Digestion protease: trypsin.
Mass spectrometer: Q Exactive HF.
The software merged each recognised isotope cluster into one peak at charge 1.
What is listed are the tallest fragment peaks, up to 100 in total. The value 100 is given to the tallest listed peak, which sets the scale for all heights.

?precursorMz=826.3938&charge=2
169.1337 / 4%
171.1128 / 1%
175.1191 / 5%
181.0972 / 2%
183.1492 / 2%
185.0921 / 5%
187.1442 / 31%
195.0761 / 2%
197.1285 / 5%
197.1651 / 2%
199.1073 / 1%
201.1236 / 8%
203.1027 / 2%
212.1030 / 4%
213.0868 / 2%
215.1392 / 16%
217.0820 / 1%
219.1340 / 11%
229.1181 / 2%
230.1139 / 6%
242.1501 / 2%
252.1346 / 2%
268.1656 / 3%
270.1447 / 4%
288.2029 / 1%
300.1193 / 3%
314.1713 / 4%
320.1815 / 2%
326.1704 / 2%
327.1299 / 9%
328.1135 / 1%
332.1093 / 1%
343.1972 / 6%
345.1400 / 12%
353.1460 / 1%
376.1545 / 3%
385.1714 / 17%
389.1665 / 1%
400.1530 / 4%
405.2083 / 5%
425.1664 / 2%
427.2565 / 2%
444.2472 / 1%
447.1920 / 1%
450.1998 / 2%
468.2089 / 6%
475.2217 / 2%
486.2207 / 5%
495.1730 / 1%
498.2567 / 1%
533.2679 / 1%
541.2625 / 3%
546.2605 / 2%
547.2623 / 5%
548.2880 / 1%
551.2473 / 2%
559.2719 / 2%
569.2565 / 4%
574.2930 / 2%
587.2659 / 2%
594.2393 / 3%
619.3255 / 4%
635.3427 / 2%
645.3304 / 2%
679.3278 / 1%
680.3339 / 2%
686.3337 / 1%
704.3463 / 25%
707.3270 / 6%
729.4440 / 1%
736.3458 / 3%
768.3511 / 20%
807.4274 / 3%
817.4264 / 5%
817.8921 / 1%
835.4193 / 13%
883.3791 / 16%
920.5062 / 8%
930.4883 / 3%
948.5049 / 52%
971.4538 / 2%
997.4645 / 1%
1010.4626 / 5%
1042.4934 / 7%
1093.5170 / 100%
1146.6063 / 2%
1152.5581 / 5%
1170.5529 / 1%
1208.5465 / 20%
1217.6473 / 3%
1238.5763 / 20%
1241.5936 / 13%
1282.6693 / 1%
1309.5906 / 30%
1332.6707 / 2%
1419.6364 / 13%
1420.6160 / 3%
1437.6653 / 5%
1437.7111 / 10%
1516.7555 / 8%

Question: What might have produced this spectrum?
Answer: TLQTDPIDSFETER [99%]

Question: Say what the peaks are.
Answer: 175.1191 is y1, 185.0921 is int. DP-CO, 187.1442 is a2, 197.1285 is b2-H2O, 201.1236 is int. ID-CO, 212.1030 is int. QT-H2O, 213.0868 is int. DP, 215.1392 is b2, 217.0820 is int. TD, 229.1181 is int. ID, 230.1139 is int. QT, 242.1501 is int. LQ, 326.1704 is b3-NH3, 327.1299 is int. QTD-H2O, 343.1972 is b3, 345.1400 is int. QTD, 405.2083 is y3, 444.2472 is b4, 541.2625 is b5-H2O, 547.2623 is y9++, 559.2719 is b5, 768.3511 is y6, 883.3791 is y7, 1093.5170 is y9, 1208.5465 is y10, 1309.5906 is y11, 1419.6364 is y12-H2O, 1420.6160 is y12-NH3